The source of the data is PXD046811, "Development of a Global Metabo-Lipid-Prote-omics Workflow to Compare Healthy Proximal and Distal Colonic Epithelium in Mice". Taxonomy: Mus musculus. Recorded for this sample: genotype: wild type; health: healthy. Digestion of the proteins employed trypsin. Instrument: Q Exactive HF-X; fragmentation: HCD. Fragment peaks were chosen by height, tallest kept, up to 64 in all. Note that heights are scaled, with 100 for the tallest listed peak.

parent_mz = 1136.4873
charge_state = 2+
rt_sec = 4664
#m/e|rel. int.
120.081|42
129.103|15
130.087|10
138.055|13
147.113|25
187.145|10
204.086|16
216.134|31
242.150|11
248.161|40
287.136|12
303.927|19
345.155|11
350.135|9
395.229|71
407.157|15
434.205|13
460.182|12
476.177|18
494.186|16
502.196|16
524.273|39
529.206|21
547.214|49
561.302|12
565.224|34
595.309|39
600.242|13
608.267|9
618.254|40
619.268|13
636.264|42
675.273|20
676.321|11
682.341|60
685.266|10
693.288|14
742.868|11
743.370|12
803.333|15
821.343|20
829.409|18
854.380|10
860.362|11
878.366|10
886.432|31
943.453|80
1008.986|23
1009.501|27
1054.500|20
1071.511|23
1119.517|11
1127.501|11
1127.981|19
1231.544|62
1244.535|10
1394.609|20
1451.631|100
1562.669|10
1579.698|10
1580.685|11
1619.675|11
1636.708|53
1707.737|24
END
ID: SDFGSAAGQGYC[+57.0215]QGGFSAEFTK, very high, 99%
Modified residues: carbamidomethylation on C12
Chemical formula: C98H138N26O35S
Monoisotopic mass: 2270.9539 Da
Precursor error: +2.7 ppm
Bonds covered: 19 of 21
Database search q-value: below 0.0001
Measured neutral mass: 2270.960 Da
Stretches of unproven order: S1-F3
Fragment assignments: 147.113 (y1); 248.161 (y2); 395.229 (y3); 524.273 (y4); 595.309 (y5); 682.341 (y6); 829.409 (y7); 886.432 (y8); 943.453 (y9); 1071.511 (y10); 1231.544 (y11); 1394.609 (y12); 1451.631 (y13); 1579.698 (y14); 1636.708 (y15); 1707.737 (y16); 854.380 (y16²⁺); 350.135 (b3); 407.157 (b4); 494.186 (b5); 565.224 (b6); 636.264 (b7); 693.288 (b8); 821.343 (b9); 878.366 (b10); 129.103 (y1-H2O); 130.087 (y1-NH3); 1562.669 (y14-NH3); 1619.675 (y15-NH3); 476.177 (b5-H2O); 547.214 (b6-H2O); 618.254 (b7-H2O); 675.273 (b8-H2O); 803.333 (b9-H2O); 860.362 (b10-H2O); 608.267 (a7); 1127.981 (prec-NH3²⁺); 287.136 (GSAA internal); 120.081 (imm(F))